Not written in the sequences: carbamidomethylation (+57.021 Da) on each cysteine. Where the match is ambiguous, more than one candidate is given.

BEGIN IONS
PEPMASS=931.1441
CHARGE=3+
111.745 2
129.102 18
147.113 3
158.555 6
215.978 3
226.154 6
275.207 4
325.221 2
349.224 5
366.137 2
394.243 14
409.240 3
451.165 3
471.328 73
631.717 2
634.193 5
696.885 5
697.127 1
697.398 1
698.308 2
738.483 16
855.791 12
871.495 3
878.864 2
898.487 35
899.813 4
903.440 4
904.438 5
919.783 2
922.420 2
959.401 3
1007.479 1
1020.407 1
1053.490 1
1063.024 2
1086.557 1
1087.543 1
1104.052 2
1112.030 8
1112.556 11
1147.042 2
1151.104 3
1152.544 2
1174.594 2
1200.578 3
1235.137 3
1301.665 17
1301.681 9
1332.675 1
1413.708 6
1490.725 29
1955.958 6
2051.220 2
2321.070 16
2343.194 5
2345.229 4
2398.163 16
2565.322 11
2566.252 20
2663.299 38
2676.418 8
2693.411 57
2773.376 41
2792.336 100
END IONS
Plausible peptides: {"KPPAPPSPVQSQSPSTNWS[Phospho]PAVPVKK": "fair", "KPPAPPSPVQSQSPS[Phospho]TNWSPAVPVKK": "speculative", "KPPAPPSPVQSQSPST[Phospho]NWSPAVPVKK": "speculative"}
Organism: Homo sapiens
Measured neutral mass: 2790.410 Da
Identified fragments for the leading candidate:
  471.328 y4
  2663.299 y25
  898.487 p-H3PO4+++
  1490.725 y13
  2566.252 y24
  129.102 y1-H2O
  738.483 y7
  2398.163 y22
  2321.070 b22
  394.243 b4
  2565.322 y25-H3PO4
  1301.681 b13
  1955.958 b19-H3PO4
  226.154 b2
  696.885 y13-H3PO4++
  275.207 y2
  871.495 b9
  1200.578 b23-H2O++
  147.113 y1
  325.221 PVK internal
  1152.544 b22-NH3++

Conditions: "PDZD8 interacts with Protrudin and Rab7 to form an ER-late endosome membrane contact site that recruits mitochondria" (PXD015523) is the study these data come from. Organism: Homo sapiens. Experimental condition: strain: HCT116; material: cells; treatment: DSP crosslinking; extract: immunoprecipitation, on-bead tryptic digest. Digested with trypsin. MS instrument: Q Exactive Plus. The peak lists were processed by MaxQuant, which moves fragments of known charge to their 1+ m/z.